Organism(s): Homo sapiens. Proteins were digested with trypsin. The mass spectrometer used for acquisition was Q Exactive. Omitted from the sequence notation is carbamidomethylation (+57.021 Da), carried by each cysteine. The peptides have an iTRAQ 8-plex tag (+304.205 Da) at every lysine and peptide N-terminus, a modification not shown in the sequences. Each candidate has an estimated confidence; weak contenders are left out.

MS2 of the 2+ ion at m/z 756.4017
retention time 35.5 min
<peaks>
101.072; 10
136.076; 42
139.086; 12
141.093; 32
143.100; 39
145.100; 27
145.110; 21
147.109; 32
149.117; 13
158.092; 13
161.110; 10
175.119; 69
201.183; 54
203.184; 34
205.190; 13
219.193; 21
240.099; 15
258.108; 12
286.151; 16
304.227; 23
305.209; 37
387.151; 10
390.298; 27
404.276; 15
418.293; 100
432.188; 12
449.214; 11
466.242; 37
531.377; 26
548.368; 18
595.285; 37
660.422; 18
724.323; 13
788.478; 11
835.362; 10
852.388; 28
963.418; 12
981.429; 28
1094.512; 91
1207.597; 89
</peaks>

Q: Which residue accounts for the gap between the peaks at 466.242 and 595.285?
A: They sit 129.043 apart, and that matches glutamate (E) (residue mass 129.043).

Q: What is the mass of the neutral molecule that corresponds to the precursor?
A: Applying (m/z − 1.00728) × 2 yields 1510.789 Da.

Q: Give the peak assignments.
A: 175.119 y1, 466.242 y3, 595.285 y4, 724.323 y5, 852.388 y6, 981.429 y7, 1094.512 y8, 418.293 b1, 531.377 b2, 660.422 b3, 788.478 b4, 158.092 y1-NH3, 286.151 y2-NH3, 449.214 y3-NH3, 835.362 y6-NH3, 963.418 y7-H2O, 390.298 a1, 240.099 internal EQ-H2O, 258.108 internal EQ, 387.151 internal EQE, 101.072 Imm-Q, 136.076 Imm-Y

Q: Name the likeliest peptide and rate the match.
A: ILEQEEYQR
Estimated confidence: confident, 99%

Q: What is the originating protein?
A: Myosin-10 (MYH10, P35580), residues 493 to 501 (shared; other genes: 2).

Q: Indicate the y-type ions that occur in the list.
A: y1, y3, y4, y5, y6, y7 and y8.